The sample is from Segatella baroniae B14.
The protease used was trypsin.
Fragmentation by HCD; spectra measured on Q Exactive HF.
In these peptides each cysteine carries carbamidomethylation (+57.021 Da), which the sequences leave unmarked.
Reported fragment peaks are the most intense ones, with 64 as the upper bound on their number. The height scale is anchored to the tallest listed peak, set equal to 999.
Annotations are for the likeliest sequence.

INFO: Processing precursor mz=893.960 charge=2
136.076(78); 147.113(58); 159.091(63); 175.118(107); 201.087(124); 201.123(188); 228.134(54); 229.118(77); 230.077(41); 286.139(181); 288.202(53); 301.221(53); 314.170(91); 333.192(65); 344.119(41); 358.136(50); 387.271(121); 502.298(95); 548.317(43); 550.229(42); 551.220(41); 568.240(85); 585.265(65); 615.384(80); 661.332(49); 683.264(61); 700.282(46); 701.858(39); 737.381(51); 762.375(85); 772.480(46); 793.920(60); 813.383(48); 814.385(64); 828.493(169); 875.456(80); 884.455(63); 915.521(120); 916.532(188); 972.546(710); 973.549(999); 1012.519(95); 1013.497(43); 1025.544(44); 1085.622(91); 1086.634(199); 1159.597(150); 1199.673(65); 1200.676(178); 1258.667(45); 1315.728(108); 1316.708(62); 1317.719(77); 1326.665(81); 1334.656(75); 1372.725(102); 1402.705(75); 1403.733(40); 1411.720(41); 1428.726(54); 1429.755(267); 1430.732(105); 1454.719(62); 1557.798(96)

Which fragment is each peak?
147.113 → y1
159.091 → immonium W
201.087 → b2
314.170 → b3
333.192 → y2
661.332 → y5
701.858 → y12++
737.381 → y13++
762.375 → y6
793.920 → y14++
875.456 → y7
1012.519 → y8
1025.544 → b10
1159.597 → y9
1258.667 → y10
1326.665 → b13
1402.705 → y12
1454.719 → b14

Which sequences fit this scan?
AELAGSVFHLTAEQWK - 0.99
Probably co-isolated: DIGAGGDNIGSGGVIDVLR [z=2] - y1 175.118, b2 229.118, b3 286.139, y2 288.202, y3 387.271, y4 502.298, y5 615.384, y8 828.493, y9 915.521, y10 972.546, y12 1199.673